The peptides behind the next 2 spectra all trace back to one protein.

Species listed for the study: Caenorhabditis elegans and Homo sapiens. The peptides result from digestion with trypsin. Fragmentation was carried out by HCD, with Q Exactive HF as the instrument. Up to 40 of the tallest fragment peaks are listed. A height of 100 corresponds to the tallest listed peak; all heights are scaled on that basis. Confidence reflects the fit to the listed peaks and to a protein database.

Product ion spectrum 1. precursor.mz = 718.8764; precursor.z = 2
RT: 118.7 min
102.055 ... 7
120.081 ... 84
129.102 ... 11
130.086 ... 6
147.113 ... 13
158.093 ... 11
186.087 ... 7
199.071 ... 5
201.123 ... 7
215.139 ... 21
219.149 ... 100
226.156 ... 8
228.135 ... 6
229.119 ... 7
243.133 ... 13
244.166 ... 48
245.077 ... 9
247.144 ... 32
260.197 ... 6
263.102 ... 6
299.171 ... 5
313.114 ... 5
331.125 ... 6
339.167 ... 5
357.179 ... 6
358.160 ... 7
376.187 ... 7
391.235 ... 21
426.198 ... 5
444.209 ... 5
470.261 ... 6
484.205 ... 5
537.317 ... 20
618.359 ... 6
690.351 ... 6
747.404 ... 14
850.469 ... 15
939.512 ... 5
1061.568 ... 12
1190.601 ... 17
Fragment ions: 102.06 = immonium E, 120.08 = immonium F, 129.10 = y1-H2O, 130.09 = y1-NH3, 147.11 = y1, 201.12 = int VE-CO, 215.14 = int IE-CO, 219.15 = a2, 226.16 = y2-H2O, 228.14 = int NI, 229.12 = int VE, 243.13 = int IE, 244.17 = y2, 247.14 = b2, 313.11 = int ESN-H2O, 331.13 = int ESN, 339.17 = int NIE-H2O, 357.18 = int NIE, 376.19 = b3, 391.24 = y3, 444.21 = int ESNI, 470.26 = int IEQV, 618.36 = y5, 690.35 = b6, 747.40 = y6, 1061.57 = y9, 1190.60 = y10
Putative peptide: FVESNIEQVFPK, probability 99%

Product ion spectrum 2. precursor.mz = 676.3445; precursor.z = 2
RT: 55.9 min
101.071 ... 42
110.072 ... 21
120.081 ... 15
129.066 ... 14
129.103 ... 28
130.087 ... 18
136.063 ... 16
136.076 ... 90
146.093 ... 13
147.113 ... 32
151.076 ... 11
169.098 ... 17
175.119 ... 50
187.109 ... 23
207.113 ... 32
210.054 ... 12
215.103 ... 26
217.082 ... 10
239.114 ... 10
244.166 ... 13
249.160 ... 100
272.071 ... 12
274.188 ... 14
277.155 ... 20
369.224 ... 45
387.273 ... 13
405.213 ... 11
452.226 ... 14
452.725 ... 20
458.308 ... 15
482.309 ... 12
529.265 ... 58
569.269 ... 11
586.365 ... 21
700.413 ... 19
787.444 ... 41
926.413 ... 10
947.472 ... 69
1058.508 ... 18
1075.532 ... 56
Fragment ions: 101.07 = immonium Q, 129.07 = int GA, 136.08 = immonium Y, 175.12 = y1, 249.16 = a2, 274.19 = y2, 277.16 = b2, 387.27 = y3, 405.21 = b3, 458.31 = y4, 529.27 = y10-H2O 2+, 586.37 = y6, 700.41 = y7, 787.44 = y8, 947.47 = y9, 1058.51 = y10-NH3, 1075.53 = y10
Putative peptide: YIQC[Carbamidomethyl]SNGAAIVR, probability 99%

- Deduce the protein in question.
  Chitin-binding domain protein cbd-1 (cbd-1, O45599, Caenorhabditis elegans).

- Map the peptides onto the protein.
  FVESNIEQVFPK (493-504), YIQCSNGAAIVR (708-719).

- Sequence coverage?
  Of the 1319 residues in the protein, the peptides cover 24, or 2%.